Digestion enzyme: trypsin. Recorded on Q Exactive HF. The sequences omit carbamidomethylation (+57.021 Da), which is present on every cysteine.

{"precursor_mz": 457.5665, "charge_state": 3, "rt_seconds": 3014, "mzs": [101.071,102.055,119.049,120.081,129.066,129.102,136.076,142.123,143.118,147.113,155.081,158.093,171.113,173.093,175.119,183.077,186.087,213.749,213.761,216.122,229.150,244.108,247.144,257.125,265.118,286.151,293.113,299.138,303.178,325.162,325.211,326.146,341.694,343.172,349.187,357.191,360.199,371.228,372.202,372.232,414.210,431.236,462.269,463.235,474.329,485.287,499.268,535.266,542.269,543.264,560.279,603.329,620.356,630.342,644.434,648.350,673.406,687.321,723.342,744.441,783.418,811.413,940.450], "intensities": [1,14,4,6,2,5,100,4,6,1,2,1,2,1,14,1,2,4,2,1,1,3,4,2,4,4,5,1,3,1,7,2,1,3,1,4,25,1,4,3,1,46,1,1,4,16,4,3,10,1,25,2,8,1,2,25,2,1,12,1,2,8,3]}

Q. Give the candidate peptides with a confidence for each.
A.
1. KGWLYYEAGQR	0.99

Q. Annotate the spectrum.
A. immonium Q (101.071); immonium E (102.055); internal AG (129.066); immonium Y (136.076); y1-NH3 (158.093); y1 (175.119); internal GQ (186.087); y4^2 (216.122); internal GW (244.108); internal AGQ (257.125); internal YE-CO (265.118); y2-NH3 (286.151); internal YE (293.113); y2 (303.178); y3-NH3 (343.172); internal GWL (357.191); y3 (360.199); b3 (372.202); y4-NH3 (414.210); y4 (431.236); internal WLY (463.235); b4 (485.287); y5-H2O (542.269); y5 (560.279); a5 (620.356); b5-H2O (630.342); b5 (648.350); y6 (723.342); a6 (783.418); b6 (811.413); b7 (940.450)

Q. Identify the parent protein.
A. Plectin (Plec, Q9QXS1), residues 4520 to 4530.

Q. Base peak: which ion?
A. m/z 136.076 corresponds to immonium Y, i.e. the immonium ion of tyrosine.